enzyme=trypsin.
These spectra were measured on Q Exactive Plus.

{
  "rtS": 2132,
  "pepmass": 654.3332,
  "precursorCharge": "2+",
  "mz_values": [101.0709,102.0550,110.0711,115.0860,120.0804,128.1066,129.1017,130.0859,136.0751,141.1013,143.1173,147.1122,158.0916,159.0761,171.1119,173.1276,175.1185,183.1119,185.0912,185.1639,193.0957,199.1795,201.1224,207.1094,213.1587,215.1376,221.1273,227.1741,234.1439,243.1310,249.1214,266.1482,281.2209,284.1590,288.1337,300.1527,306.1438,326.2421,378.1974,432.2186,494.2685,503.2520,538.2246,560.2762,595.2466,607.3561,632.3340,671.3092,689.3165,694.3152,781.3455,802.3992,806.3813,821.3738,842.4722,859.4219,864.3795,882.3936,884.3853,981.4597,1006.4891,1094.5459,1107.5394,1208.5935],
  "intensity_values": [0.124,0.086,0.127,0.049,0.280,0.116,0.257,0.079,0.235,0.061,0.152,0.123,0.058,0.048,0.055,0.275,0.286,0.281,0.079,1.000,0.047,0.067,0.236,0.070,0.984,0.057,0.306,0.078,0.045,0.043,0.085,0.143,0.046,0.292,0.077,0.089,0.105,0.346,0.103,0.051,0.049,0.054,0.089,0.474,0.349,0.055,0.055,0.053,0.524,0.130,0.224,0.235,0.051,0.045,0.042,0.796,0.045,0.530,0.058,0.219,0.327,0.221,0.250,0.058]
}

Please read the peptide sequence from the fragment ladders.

The precursor ion at m/z 654.3332 carries charge 2+, so its neutral mass is 1306.652 Da.

y ladder from the C-terminus, baseline water + proton = 19.018:
y1 175.1185: +156.1007 = R
y3 432.2186: +257.1001 = a gap that could be A + W, or C(+57.02) + P, or E + Q
y4 503.2520: +71.0334 = A
y5 560.2762: +57.0242 = G
y6 689.3165: +129.0403 = E
y7 802.3992: +113.0827 = L/I
y8 859.4219: +57.0227 = G
y9 1006.4891: +147.0672 = F
y10 1107.5394: +101.0503 = T
y11 1208.5935: +101.0541 = T
Last y ion to MH+: 99.07 = V

Result: VTTFGLEGA[257.1001]R, incomplete where a mass is shown. Leu and Ile weigh the same, so both are written L.

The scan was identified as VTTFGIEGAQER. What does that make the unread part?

The gap of 257.1001 is QE, calculated 257.101.
The whole peptide comes to 1306.652 Da, against 1306.652 measured.

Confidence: very strong, 99%
Fragment assignments: 101.0709 -> imm Q | 102.0550 -> imm E | 120.0804 -> imm F | 158.0916 -> y1-NH3 | 173.1276 -> a2 | 175.1185 -> y1 | 183.1119 -> b2-H2O | 201.1224 -> b2 | 284.1590 -> b3-H2O | 288.1337 -> int. TFG-H2O | 300.1527 -> int. GIE | 306.1438 -> int. TFG | 432.2186 -> y3 | 503.2520 -> y4 | 560.2762 -> y5 | 671.3092 -> y6-H2O | 689.3165 -> y6 | 802.3992 -> y7 | 859.4219 -> y8 | 1006.4891 -> y9 | 1107.5394 -> y10 | 1208.5935 -> y11
Probable co-eluting peptide: VILVTSVGC(cam)GSSK, 2+, precursor 653.86. Ions: 147.1122 -> y1 | 213.1587 -> b2 | 234.1439 -> y2 | 326.2421 -> b3 | 378.1974 -> y4 | 538.2246 -> y5 | 595.2466 -> y6 | 694.3152 -> y7 | 781.3455 -> y8 | 882.3936 -> y9 | 981.4597 -> y10 | 1094.5459 -> y11